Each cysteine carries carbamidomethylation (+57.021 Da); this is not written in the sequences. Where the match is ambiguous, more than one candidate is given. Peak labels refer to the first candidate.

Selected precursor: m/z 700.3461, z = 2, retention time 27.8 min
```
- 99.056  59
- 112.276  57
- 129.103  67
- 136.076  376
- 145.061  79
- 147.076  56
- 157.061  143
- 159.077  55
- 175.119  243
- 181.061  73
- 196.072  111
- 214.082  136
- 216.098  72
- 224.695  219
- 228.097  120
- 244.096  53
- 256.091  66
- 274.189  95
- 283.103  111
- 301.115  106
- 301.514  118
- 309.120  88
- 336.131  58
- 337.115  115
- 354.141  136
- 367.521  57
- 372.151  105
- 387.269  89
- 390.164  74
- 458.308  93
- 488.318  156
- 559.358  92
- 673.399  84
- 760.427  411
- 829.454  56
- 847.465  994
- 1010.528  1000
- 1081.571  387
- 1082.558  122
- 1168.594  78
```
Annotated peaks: y_9 1010.528, y_8 847.465, y_7 760.427, y_10 1081.571, imm(Y) 136.076, y_1 175.119, b_3-H2O 214.082, b_4-H2O 301.115, b_5-H2O 372.151, y_2 274.189, y_4 458.308, y_5 559.358, y_3 387.269, y_6 673.399, b_2 145.061, y_11 1168.594, b_5 390.164, int NT 216.098, y_8-H2O 829.454, int SA 159.077
ID: GSSSAYSSNTALVR (99%)
Modifications: none | Formula: C57H94N18O23 | Intensity explained: 70% | Backbone bonds with an ion: 12 of 13 | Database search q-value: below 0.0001 | Protein match: Gamma-glutamyl phosphate reductase (proA, A0ABY6I536) | Observed mass: 1398.678 Da

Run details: Organism(s): Streptomyces peucetius subsp. caesius. Peptides were generated by digestion with trypsin. Instrument and fragmentation method: Q Exactive HF, HCD.